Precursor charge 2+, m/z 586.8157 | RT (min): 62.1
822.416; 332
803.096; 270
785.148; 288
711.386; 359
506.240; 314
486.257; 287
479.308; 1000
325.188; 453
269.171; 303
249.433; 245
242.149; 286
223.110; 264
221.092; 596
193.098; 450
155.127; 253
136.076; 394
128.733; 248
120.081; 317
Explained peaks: 155.127 y1; 269.171 y2; 479.308 y4; 711.386 y6; 221.092 b2; 822.416 y7-NH3; 193.098 a2; 242.149 int IQ; 325.188 int PLN; 136.076 imm(Y)
Putative IDs:
* GYIQMTPLNK[Label:13C(6)15N(2)]: 0.99
Chemical formula: C46[13C]6H85N11[15N]2O15S | Cleavages seen: 5 of 9 | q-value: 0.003

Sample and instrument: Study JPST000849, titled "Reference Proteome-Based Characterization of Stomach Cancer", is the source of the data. Species: Homo sapiens. Conditions of this sample: strain: MKN-45; material: cells; health: stomach cancer; fraction: fraction 7. Protease for the digest: trypsin. The instrument in this experiment was Q Exactive; ions were fragmented by HCD.